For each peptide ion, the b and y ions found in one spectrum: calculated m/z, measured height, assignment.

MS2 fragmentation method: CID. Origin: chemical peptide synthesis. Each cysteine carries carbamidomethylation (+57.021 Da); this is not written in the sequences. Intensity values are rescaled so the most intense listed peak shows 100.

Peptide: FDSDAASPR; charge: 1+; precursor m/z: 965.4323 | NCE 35
272.1717, 0.5 "y2"
350.1347, 0.2 "b3"
359.2037, 1.2 "y3"
430.2408, 1.3 "y4"
465.1616, 0.6 "b4"
501.2780, 68.2 "y5"
536.1987, 0.4 "b5"
607.2358, 0.9 "b6"
616.3049, 1.4 "y6"
694.2679, 1.4 "b7"
703.3369, 100.0 "y7"
791.3206, 0.6 "b8"
818.3639, 0.9 "y8"

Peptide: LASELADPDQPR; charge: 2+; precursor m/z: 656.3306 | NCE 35
185.1284, 0.1 "b2"
272.1605, 19.0 "b3"
272.1717, 19.0 "y2"
364.1721, 0.4 "y6^2"
400.2303, 10.1 "y3"
401.2031, 12.6 "b4"
456.2327, 3.1 "y8^2"
514.2871, 18.8 "b5"
515.2573, 5.1 "y4"
520.7540, 1.0 "y9^2"
564.2700, 18.6 "y10^2"
585.3243, 28.3 "b6"
599.7886, 2.5 "y11^2"
612.3100, 100.0 "y5"
700.3512, 49.9 "b7"
727.3369, 84.2 "y6"
797.4039, 1.0 "b8"
798.3741, 80.8 "y7"
911.4581, 23.6 "y8"
912.4309, 13.7 "b9"
1040.4895, 29.9 "b10"
1040.5007, 29.9 "y9"
1127.5327, 6.7 "y10"
1137.5422, 0.8 "b11"
1198.5698, 0.6 "y11"

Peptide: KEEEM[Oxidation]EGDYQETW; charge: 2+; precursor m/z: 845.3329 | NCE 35
258.1448, 1.4 "b2"
306.1448, 15.2 "y2"
387.1874, 2.9 "b3"
425.1684, 0.1 "b7^2"
435.1874, 4.2 "y3"
516.2300, 5.4 "b4"
563.2460, 8.7 "y4"
564.2135, 2.5 "b9^2"
628.2428, 5.8 "b10^2"
663.2654, 11.0 "b5"
692.7641, 13.9 "b11^2"
726.3093, 15.5 "y5"
743.2880, 100.0 "b12^2"
792.3080, 22.5 "b6"
849.3295, 3.7 "b7"
898.3577, 8.3 "y7"
964.3564, 35.4 "b8"
1027.4004, 8.8 "y8"
1127.4198, 39.0 "b9"
1174.4358, 6.7 "y9"
1255.4783, 44.1 "b10"
1303.4783, 4.2 "y10"
1384.5209, 57.0 "b11"
1432.5209, 2.0 "y11"
1485.5686, 20.5 "b12"
1561.5635, 0.2 "y12"

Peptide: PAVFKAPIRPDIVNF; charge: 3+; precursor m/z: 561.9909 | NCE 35
166.0863, 2.3 "y1"
169.0972, 0.3 "b2"
268.1656, 0.5 "b3"
280.1292, 7.3 "y2"
307.6867, 0.1 "b6^2"
356.2130, 0.1 "b7^2"
379.1976, 0.6 "y3"
412.7551, 0.2 "b8^2"
415.2340, 0.4 "b4"
430.7349, 0.2 "y7^2"
487.2769, 0.1 "y8^2"
490.8056, 2.0 "b9^2"
492.2816, 0.6 "y4"
535.8033, 0.6 "y9^2"
539.3320, 0.5 "b10^2"
543.3289, 0.9 "b5"
571.3218, 0.1 "y10^2"
596.8455, 2.3 "b11^2"
607.3086, 0.1 "y5"
614.3661, 0.5 "b6"
653.3875, 8.4 "b12^2"
702.9218, 34.6 "b13^2"
711.4188, 0.7 "b7"
758.4377, 3.1 "y13^2"
759.9432, 100.0 "b14^2"
793.9563, 0.7 "y14^2"
824.5029, 0.1 "b8"
860.4625, 0.3 "y7"
980.6040, 0.1 "b9"
1070.5994, 0.1 "y9"
1141.6365, 0.1 "y10"
1192.6837, 0.1 "b11"

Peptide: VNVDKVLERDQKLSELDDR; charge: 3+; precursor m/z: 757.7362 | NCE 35
214.1186, 0.6 "b2"
290.1459, 25.1 "y2"
313.1870, 1.5 "b3"
324.1534, 0.2 "y5^2"
328.1923, 0.1 "b6^2"
367.6694, 0.1 "y6^2"
405.1729, 0.9 "y3"
424.2114, 0.4 "y7^2"
428.2140, 3.7 "b4"
449.2556, 0.1 "b8^2"
488.2589, 1.4 "y8^2"
518.2569, 4.0 "y4"
527.3062, 1.0 "b9^2"
552.2882, 3.9 "y9^2"
556.3090, 2.2 "b5"
584.8196, 6.1 "b10^2"
609.8017, 1.1 "y10^2"
647.2995, 2.7 "y5"
648.8489, 2.7 "b11^2"
655.3774, 4.7 "b6"
687.8522, 11.6 "y11^2"
712.8964, 7.9 "b12^2"
734.3315, 9.8 "y6"
768.4614, 1.4 "b7"
769.4385, 6.8 "b13^2"
808.9156, 21.3 "y13^2"
812.9545, 3.0 "b14^2"
847.4156, 13.9 "y7"
858.4498, 28.8 "y14^2"
877.4758, 6.7 "b15^2"
897.5040, 3.0 "b8"
922.4973, 28.5 "y15^2"
934.0178, 2.4 "b16^2"
975.5106, 2.8 "y8"
980.0107, 28.2 "y16^2"
991.5313, 100.0 "b17^2"
1029.5449, 15.5 "y17^2"
1049.0448, 21.4 "b18^2"
1053.6051, 1.3 "b9"
1086.5664, 5.1 "y18^2"
1103.5691, 4.9 "y9"
1168.6321, 11.6 "b10"
1218.5961, 1.2 "y10"
1296.6907, 1.5 "b11"
1374.6971, 0.1 "y11"
1424.7856, 0.4 "b12"
1537.8696, 0.1 "b13"
1624.9017, 0.1 "b14"
1867.0283, 0.1 "b16"

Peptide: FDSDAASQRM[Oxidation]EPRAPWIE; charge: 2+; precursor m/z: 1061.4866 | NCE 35
350.1347, 0.2 "b3"
447.2238, 0.4 "y3"
465.1616, 0.1 "b4"
536.1987, 0.7 "b5"
544.2766, 2.7 "y4"
563.2351, 0.4 "b10^2"
607.2358, 1.7 "b6"
615.3137, 2.3 "y5"
676.2828, 0.4 "b12^2"
694.2679, 0.9 "b7"
754.3334, 4.2 "b13^2"
758.3723, 6.7 "y12^2"
771.4148, 1.7 "y6"
789.8519, 3.0 "b14^2"
793.8908, 3.9 "y13^2"
822.3264, 1.6 "b8"
829.4094, 62.3 "y14^2"
838.3783, 2.3 "b15^2"
868.4676, 73.1 "y7"
930.4389, 100.0 "y16^2"
931.4180, 10.2 "b16^2"
978.4276, 17.2 "b9"
987.9523, 29.8 "y17^2"
987.9600, 29.8 "b17^2"
997.5101, 12.6 "y8"
1125.4629, 0.9 "b10"
1144.5455, 5.3 "y9"
1254.5055, 31.0 "b11"
1300.6467, 1.7 "y10"
1351.5583, 0.4 "b12"
1428.7052, 0.5 "y11"
1507.6594, 2.1 "b13"
1515.7373, 0.5 "y12"
1578.6965, 0.6 "b14"
1586.7744, 0.1 "y13"
1657.8115, 0.1 "y14"
1675.7493, 0.6 "b15"
1859.8705, 0.3 "y16"